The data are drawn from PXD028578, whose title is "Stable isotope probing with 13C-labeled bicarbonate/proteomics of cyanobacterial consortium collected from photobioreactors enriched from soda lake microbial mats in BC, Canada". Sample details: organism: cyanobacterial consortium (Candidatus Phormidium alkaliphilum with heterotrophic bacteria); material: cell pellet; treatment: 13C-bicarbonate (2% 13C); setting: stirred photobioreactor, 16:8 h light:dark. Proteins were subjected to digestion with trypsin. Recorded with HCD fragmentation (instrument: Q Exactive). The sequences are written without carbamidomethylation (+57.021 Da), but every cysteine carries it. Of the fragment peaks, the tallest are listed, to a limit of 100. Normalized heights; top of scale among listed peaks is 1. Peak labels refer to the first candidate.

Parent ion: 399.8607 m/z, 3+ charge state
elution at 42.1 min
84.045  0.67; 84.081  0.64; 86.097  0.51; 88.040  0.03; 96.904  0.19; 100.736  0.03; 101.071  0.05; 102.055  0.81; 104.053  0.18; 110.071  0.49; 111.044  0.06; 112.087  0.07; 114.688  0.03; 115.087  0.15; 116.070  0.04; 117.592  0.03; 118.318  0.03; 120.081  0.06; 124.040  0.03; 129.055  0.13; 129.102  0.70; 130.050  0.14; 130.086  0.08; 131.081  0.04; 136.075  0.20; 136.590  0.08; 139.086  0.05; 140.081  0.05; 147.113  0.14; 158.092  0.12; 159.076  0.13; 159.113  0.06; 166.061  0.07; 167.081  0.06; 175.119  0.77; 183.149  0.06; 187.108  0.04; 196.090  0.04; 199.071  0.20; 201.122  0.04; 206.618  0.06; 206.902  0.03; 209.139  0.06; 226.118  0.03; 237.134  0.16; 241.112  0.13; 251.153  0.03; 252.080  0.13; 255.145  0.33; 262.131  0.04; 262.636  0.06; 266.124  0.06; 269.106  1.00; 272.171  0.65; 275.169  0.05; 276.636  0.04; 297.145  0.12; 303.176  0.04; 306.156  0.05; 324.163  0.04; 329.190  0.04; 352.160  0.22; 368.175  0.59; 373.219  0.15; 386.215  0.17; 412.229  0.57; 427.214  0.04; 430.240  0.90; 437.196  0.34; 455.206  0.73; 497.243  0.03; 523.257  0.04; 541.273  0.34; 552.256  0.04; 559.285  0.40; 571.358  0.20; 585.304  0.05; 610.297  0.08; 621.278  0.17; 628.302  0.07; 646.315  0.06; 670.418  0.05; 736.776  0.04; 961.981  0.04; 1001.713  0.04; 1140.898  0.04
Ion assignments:
175.12	y1 +R
272.17	y2 +P
136.59	y2++
373.22	y3 +T
430.24	y4 +G
559.29	y5 +E
646.32	y6 +S
269.11	b2 +MH
368.18	b3 +V
455.21	b4 +S
552.26	b5 +P
276.64	b5++
158.09	y1-NH3
255.15	y2-NH3
412.23	y4-H2O
206.62	y4-H2O++
541.27	y5-H2O
628.30	y6-H2O
437.20	b4-H2O
621.28	b6-H2O
241.11	a2
427.21	a4
131.08	internal GT-CO
159.08	internal GT
159.11	internal VS-CO
187.11	internal VS
209.14	internal HV-CO
237.13	internal HV
306.16	internal HVS-H2O
324.16	internal HVS
84.05	imm(E-H2O)
102.06	imm(E)
104.05	imm(M)
110.07	imm(H)
112.09	imm(R-NH3)
Suggested sequence: MHVSPSEGTPR
Confidence: almost certain
Share of listed intensity explained: 65%
Bonds covered: 9 of 10
Stretches of unproven order: M1-H2